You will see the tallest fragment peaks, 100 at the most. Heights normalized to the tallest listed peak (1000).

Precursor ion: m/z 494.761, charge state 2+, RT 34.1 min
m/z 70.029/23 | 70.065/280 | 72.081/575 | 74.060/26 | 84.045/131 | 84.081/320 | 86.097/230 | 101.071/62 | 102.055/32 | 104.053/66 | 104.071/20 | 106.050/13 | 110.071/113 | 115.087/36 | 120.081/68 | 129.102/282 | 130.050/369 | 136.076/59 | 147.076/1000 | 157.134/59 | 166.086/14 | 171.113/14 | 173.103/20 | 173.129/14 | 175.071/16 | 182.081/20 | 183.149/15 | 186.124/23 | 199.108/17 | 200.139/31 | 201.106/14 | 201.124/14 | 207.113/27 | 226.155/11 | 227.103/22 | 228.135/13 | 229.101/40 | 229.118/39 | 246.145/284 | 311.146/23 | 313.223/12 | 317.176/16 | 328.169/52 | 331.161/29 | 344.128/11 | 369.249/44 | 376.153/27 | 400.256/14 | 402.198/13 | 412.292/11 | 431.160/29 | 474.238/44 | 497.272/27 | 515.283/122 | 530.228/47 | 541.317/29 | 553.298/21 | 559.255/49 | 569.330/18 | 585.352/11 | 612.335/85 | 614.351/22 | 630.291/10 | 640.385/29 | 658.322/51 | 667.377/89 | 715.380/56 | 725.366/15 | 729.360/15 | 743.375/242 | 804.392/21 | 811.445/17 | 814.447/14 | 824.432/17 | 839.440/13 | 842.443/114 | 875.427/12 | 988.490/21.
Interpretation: LAKSDPMVQ (confidence 99%)
Mods: none
Calculated mass: 987.5059 Da
Matched intensity: 75%
Backbone bonds with an ion: 8 of 8
Protein: Elongation factor 2 (EEF2, P13639)
Location: 527-535
Protein's organism: Homo sapiens
Observed mass: 987.507 Da
Interpreted peaks:
147.076 → y1
72.081 → immonium V
130.050 → y1-NH3
84.081 → immonium K-NH3
246.145 → y2
70.065 → immonium P
743.375 → b7
86.097 → immonium L/I
84.045 → immonium Q-NH3
515.283 → b5
842.443 → b8
612.335 → b6
104.053 → immonium M
101.071 → immonium Q
157.134 → a2
715.380 → a7
328.169 → int PMV
474.238 → y4
229.101 → int PM
229.118 → y2-NH3
200.139 → int AK
331.161 → int KSD
431.160 → int SDPM
497.272 → b5-H2O
804.392 → y7
824.432 → b8-H2O
725.366 → b7-H2O
201.106 → int PM-CO
400.256 → b4
814.447 → a8
402.198 → int AKSD
228.135 → y2-H2O
875.427 → y8
313.223 → b3
344.128 → int DPM

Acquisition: Species in the dataset: Homo sapiens and Human immunodeficiency virus 1. Sample conditions: strain: CD4.221-C*12:02; material: B lymphoblastoid cells; treatment: HIV-1 NL4-3 PolV472A infection; genotype: virus Pol V472A mutant; time: 3 days post infection; extract: HLA class I peptides (W6/32 immunoprecipitation); fraction: even fraction pool. Data were acquired on peptides that had not been treated with a protease. Measurements were performed with Q Exactive HF as the instrument.